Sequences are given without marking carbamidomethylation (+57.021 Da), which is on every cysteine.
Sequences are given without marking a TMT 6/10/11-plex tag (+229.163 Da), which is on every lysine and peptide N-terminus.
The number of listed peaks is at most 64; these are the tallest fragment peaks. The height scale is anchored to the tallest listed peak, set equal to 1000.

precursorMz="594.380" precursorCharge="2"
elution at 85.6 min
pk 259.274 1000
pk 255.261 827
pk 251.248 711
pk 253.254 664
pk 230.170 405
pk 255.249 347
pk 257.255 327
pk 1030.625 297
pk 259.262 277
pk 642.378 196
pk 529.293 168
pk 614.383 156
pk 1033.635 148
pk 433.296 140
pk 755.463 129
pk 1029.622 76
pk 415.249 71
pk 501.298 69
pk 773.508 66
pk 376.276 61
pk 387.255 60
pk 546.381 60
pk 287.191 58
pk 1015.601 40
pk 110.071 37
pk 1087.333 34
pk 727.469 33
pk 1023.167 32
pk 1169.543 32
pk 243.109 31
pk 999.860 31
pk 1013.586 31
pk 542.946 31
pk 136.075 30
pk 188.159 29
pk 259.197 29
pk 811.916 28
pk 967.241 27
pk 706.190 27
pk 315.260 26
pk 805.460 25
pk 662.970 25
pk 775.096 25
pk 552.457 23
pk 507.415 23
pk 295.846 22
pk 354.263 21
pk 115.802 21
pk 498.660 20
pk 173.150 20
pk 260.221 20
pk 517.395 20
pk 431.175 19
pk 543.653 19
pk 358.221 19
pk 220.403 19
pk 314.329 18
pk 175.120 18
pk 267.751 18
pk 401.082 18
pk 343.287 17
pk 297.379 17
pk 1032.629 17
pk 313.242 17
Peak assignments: 230.170 (whole tag); 642.378 (b4); 529.293 (b3); 614.383 (a4); 433.296 (y2); 755.463 (b5); 415.249 (b2); 501.298 (a3); 773.508 (y5); 376.276 (y1); 387.255 (y5++); 546.381 (y3); 287.191 (b1); 727.469 (a5); 259.197 (a1)
Proposed peptide: GQNLLGK
Match confidence: 95%
Modifications: only the fixed ones
Chemical formula: C47[13C]8H96N12[15N]2O14
Share of listed intensity explained: 23%
Backbone bonds with an ion: 6 of 6
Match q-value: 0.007
Precursor neutral mass: 1186.745 Da

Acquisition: Organism of origin: Mytilus galloprovincialis. The sample: run type: fraction series; material: hemocytes; tmt mix: 5 control and 5 Vibrio splendidus infected pools; fraction: high pH fraction 7. Protease used: trypsin. Data were collected on LTQ Orbitrap Elite.